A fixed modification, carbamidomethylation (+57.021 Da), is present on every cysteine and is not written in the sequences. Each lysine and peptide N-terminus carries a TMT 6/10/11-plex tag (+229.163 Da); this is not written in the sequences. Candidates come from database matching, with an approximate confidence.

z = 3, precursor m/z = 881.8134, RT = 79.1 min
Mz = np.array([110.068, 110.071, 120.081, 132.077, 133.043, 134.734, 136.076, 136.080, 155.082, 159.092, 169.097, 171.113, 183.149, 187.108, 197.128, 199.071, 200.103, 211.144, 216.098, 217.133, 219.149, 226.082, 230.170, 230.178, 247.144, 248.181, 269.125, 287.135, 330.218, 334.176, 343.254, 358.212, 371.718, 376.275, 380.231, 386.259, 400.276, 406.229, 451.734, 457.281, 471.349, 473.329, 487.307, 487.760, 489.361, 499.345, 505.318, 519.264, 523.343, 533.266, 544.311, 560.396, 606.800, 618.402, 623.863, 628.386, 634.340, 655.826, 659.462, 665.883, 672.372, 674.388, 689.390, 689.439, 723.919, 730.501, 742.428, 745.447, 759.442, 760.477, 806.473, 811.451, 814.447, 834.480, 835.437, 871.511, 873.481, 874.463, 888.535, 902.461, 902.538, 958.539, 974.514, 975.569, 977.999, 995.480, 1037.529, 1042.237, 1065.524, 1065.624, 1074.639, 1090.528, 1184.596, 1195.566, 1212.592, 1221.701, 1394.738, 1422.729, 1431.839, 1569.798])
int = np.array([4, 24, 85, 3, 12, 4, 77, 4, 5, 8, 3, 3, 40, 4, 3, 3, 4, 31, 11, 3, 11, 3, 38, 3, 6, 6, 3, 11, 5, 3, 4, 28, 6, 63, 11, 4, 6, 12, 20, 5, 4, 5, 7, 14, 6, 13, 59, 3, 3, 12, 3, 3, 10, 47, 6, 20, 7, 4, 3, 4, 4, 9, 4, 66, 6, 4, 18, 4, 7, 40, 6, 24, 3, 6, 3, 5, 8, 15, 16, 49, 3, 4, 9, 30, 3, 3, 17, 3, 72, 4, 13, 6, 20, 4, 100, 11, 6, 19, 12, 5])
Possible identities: {"LGVENCYFPIFVSQAALEK": 0.99}
Molecular formula: C117[13C]8H193N25[15N]2O33S; Precursor error: -0.0 ppm; Intensity explained: 77%; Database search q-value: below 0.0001; Protein: Bifunctional glutamate/proline--tRNA ligase (Eprs1, Q8CGC7); Organism: Mus musculus; Neutral mass: 2642.418 Da; Residues whose order the peaks leave open: P9-I10
Ion assignments:
- 1212.592: b8
- 120.081: Imm-F
- 136.076: Imm-Y
- 1065.524: b7
- 689.439: y4
- 376.275: y1
- 505.318: y2
- 902.461: b6
- 618.402: y3
- 760.477: y5
- 183.149: PI-CO internal
- 230.170: intact tag
- 211.144: PI internal
- 975.569: y7
- 358.212: FPI internal
- 628.386: b4
- 1184.596: a8
- 1422.729: b10
- 742.428: b5
- 1037.529: a7
- 888.535: y6
- 874.463: a6
- 499.345: b3
- 1074.639: y8
- 133.043: Imm-C(cam)
- 1431.839: y11
- 219.149: FV-CO internal
- 216.098: SQ internal
- 287.135: SQA internal
- 1221.701: y9
- 487.307: y2-H2O
- 400.276: b2
- 1394.738: a10
- 247.144: FV internal
- 457.281: PIFV internal
- 871.511: y6-NH3
- 1569.798: b11
- 1195.566: b8-NH3
- 343.254: b1
- 471.349: a3
- 672.372: PIFVSQ internal
- 200.103: QA internal
- 187.108: VS internal
- 958.539: y7-NH3
- 269.125: SQA-H2O internal
- 169.097: VS-H2O internal
- 544.311: PIFVS internal
- 334.176: FVS internal

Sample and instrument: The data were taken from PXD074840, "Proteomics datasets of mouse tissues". This one is from Mus musculus. Sample conditions: strain: C57BL/6N; sex: male and female mixed in TMT set. Digestion of the proteins employed trypsin. Fragmentation was carried out by HCD, with Orbitrap Exploris 240 as the instrument.